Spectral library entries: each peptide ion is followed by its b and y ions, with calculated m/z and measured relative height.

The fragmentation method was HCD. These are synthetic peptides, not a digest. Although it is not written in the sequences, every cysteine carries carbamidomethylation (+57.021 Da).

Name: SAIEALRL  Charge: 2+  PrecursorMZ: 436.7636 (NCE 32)
132.102 1 y1
159.076 17 b2
272.160 4 b3
288.203 5 y2
357.729 1 y6 2+
401.287 7 y3
472.324 49 y4
601.367 100 y5
714.451 40 y6
785.488 3 y7

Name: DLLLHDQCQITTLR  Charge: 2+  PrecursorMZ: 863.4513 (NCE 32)
175.119 15 y1
229.118 68 b2
288.203 5 y2
342.202 53 b3
389.251 8 y3
455.286 6 b4
490.298 17 y4
592.345 10 b5
603.382 8 y5
618.806 2 b10 2+
636.312 100 y10 2+
692.854 34 y11 2+
707.372 10 b6
731.441 9 y6
749.396 14 y12 2+
805.938 9 y13 2+
835.431 5 b7
891.472 22 y7
995.461 2 b8
1019.530 50 y8
1123.520 6 b9
1134.557 90 y9
1236.604 5 b10
1271.616 80 y10
1384.700 24 y11
1497.784 2 y12

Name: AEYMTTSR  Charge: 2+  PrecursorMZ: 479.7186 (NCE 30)
175.119 9 y1
201.087 43 b2
262.151 5 y2
363.199 12 y3
364.150 12 b3
379.679 2 y6 2+
464.246 64 y4
595.287 61 y5
758.350 100 y6
887.393 4 y7

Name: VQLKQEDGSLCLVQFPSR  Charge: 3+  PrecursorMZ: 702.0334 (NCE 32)
175.119 10 y1
180.106 4 y3 2+
228.134 41 b2
262.151 5 y2
341.218 12 b3
359.204 51 y3
493.251 7 b9 2+
503.761 1 y8 2+
506.272 64 y4
549.793 4 b10 2+
597.372 3 b5
629.808 10 b11 2+
634.331 100 y5
686.350 1 b12 2+
726.414 4 b6
733.399 89 y6
841.441 9 b7
846.483 53 y7
882.441 4 y15 2+
898.463 3 b8
938.983 2 y16 2+
985.495 20 b9
1006.514 54 y8
1098.579 14 b10
1119.598 6 y9
1258.610 5 b11
1263.651 2 y11
1371.694 1 b12

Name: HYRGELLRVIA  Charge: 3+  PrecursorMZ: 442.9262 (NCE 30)
203.139 3 y2
229.119 5 b3 2+
301.130 2 b2
322.151 9 b5 2+
378.693 6 b6 2+
435.235 4 b7 2+
458.309 3 y4
513.286 9 b8 2+
513.825 7 y9 2+
562.820 2 b9 2+
571.393 9 y5
595.356 100 y10 2+
619.362 4 b10 2+
643.295 3 b5
684.477 7 y6
756.379 1 b6
870.541 3 y8

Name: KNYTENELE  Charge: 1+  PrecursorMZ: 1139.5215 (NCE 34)
243.145 72 b2
390.187 34 y3
406.208 65 b3
507.256 40 b4
636.299 89 b5
734.320 100 y6
750.342 31 b6
879.384 60 b7

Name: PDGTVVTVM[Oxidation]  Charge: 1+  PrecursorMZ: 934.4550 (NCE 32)
166.053 36 y1
213.087 13 b2
265.122 27 y2
270.108 35 b3
366.169 12 y3
371.156 77 b4
465.238 17 y4
470.225 100 b5
569.293 66 b6
670.341 25 b7
769.409 11 b8

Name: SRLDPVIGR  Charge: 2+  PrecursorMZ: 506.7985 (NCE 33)
175.119 10 y1
232.140 3 y2
244.140 5 b2
271.176 1 y5 2+
345.224 3 y3
472.251 77 b4
541.346 100 y5
569.304 4 b5
656.373 6 y6
668.373 11 b6
769.457 9 y7
781.457 5 b7
838.478 5 b8